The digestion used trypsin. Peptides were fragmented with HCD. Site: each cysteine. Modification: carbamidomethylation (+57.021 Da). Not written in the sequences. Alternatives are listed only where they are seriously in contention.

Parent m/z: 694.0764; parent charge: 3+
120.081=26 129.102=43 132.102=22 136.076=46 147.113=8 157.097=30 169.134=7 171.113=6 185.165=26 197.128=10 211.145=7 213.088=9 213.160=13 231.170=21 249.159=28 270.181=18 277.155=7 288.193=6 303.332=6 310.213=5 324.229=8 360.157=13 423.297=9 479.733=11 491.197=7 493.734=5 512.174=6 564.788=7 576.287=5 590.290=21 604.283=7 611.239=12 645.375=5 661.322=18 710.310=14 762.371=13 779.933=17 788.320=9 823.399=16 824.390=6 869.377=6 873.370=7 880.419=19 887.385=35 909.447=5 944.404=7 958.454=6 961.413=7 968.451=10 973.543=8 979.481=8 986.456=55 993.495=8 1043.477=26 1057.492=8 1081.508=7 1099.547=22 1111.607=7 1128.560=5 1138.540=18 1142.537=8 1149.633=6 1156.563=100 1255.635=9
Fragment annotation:
147.113,y_1 +K
1149.633,y_10
779.933,y_14²⁺
197.128,b_2 +VP
310.213,b_3 +L
423.297,b_4 +I
129.102,y_1-H2O
169.134,a_2
Peptide: VPLIVPVVNPEHLDIVAQK
Match probability: 65%